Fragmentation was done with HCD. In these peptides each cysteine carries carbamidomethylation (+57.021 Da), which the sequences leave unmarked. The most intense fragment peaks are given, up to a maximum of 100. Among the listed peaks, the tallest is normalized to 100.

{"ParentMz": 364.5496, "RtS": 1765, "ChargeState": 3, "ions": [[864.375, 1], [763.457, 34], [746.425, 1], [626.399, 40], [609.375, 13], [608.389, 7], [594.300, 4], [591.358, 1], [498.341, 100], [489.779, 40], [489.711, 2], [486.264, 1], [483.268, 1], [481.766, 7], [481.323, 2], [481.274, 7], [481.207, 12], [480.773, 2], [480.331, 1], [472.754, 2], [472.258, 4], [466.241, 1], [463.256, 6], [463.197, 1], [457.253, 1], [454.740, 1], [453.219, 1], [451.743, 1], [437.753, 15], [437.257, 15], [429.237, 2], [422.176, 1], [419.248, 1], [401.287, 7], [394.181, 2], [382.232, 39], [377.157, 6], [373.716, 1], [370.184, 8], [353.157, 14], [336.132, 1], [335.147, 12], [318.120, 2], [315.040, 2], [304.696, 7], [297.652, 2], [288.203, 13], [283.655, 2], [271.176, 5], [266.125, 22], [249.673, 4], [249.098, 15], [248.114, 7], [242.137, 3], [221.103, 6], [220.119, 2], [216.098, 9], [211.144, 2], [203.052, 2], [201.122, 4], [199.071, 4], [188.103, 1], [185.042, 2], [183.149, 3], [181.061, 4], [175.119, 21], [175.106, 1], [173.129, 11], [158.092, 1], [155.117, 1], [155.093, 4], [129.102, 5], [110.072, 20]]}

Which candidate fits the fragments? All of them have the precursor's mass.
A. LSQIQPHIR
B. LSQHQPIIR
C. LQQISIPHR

Result: B, LSQHQPIIR. The counts of b and y ions that match are 6 for A, 13 for B and 2 for C.

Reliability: firm, 99%
Matched peaks: 110.072 is immonium H; 158.092 is y1-NH3; 173.129 is a2; 175.119 is y1; 183.149 is internal-PI-CO; 188.103 is internal-SQ-CO; 201.122 is b2; 211.144 is internal-PI; 216.098 is internal-SQ; 249.673 is y4++; 266.125 is internal-QH; 271.176 is y2-NH3; 288.203 is y2; 297.652 is b5++; 335.147 is internal-SQH-H2O; 353.157 is internal-SQH; 373.716 is y6-NH3++; 382.232 is y6++; 394.181 is internal-QHQ; 401.287 is y3; 437.753 is y7-NH3++; 466.241 is b4; 480.331 is y4-H2O; 480.773 is y8-H2O++; 489.779 is y8++; 498.341 is y4; 594.300 is b5; 609.375 is y5-NH3; 626.399 is y5; 746.425 is y6-NH3; 763.457 is y6